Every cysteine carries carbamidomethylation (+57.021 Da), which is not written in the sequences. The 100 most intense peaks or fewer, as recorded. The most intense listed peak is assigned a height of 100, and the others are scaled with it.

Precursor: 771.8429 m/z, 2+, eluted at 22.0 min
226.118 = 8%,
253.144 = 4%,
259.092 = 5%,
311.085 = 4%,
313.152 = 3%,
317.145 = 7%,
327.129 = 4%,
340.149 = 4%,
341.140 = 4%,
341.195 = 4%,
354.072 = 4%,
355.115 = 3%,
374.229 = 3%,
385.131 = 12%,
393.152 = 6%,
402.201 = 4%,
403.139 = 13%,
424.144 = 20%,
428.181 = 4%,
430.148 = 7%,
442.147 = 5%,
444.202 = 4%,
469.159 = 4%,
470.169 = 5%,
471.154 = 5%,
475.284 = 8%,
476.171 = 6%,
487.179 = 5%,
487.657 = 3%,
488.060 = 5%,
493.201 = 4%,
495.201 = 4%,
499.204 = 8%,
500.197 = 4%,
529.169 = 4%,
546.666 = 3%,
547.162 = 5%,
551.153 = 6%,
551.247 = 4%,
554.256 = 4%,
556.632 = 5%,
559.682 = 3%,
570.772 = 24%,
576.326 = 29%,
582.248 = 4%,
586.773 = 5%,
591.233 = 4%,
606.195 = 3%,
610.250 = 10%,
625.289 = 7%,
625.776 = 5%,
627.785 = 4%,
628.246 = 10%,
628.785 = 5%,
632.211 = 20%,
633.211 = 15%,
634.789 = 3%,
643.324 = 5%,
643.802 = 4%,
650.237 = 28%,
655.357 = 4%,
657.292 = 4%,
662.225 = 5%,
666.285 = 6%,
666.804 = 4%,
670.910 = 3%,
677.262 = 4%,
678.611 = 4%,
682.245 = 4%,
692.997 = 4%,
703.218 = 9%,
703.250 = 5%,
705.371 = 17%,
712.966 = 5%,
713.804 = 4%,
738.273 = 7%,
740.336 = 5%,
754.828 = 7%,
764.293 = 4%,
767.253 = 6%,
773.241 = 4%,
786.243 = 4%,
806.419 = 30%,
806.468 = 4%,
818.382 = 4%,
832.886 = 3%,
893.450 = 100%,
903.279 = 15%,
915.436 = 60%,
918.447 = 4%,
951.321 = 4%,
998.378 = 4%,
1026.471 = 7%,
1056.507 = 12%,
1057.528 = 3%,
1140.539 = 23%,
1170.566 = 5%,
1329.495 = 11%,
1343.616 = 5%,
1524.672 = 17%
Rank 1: EENNYSTETSGALK [almost certain, 99%]
Modified residues: none
Formula: C63H99N17O28
Calculated mass: 1541.6845 Da
Mass error: -8.6 ppm
Matched intensity: 30%
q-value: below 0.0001
Source protein: BMS1 ribosome biosis factor (BMS1, E1BPP2)
Species: Bos taurus
Residues the ladder does not order: S10-K14
Peak labels:
- b2, 259.092
- internal TSGA, 317.145
- b3-H2O, 355.115
- b4-H2O, 469.159
- y5, 475.284
- b4, 487.179
- y6, 576.326
- b5, 650.237
- y7, 705.371
- y8, 806.419
- y9, 893.450
- y10, 1056.507
- y11, 1170.566
Another precursor seems to contribute: EASDPQPEEADGGLK (2+), giving b4 403.139, b5 500.197, y8 818.382, y9 915.436, y11 1140.539

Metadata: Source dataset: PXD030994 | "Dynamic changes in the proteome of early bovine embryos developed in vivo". Sampled organism(s): Bos taurus. The sample: strain: Holstein (donor dams); material: pooled embryos; setting: developed in vivo; time: blastocyst. Proteins were proteolysed with trypsin. The instrument was timsTOF Pro.